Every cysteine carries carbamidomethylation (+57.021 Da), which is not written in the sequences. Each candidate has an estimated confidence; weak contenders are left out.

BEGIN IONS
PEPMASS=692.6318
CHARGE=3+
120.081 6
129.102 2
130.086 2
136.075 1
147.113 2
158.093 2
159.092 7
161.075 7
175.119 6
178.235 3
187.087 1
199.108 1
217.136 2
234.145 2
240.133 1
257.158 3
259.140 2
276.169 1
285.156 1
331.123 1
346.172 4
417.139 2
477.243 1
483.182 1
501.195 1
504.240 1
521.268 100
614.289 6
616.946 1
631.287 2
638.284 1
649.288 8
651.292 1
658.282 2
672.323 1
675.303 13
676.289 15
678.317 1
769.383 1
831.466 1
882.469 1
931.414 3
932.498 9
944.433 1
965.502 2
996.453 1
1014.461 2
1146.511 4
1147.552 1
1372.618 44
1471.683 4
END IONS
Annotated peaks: 147.113 [y1], 234.145 [y2], 1146.511 [y9], 638.284 [y10^2+], 1372.618 [y11], 1471.683 [y12], 129.102 [y1-H2O], 130.086 [y1-NH3], 614.289 [y5-NH3], 161.075 [a2], 417.139 [int DDW], 120.081 [F immonium], 136.075 [Y immonium], 159.092 [W immonium]
Possible sequences:
  GMDDWVPESQHYSYFSK [90%]
Elemental formula: C94H126N22O30S
Monoisotopic mass: 2074.8731 Da
Precursor mass error: +0.2 ppm
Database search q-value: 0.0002
Protein: NOL1/NOP2/Sun domain family member 4 (LOC113499482, A0A7E5W576)
Location: 213-229
Species: Trichoplusia ni

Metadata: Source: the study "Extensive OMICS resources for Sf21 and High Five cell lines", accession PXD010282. Species listed for the study: Spodoptera frugiperda and Trichoplusia ni. The sample: strain: High Five; material: cells; extract: tryptic peptides, high pH reversed-phase prefractionated; method: MaxQuant Andromeda peak list, HCD FTMS. Proteolysis was carried out with trypsin. Note that fragments of known charge are reported as if singly charged.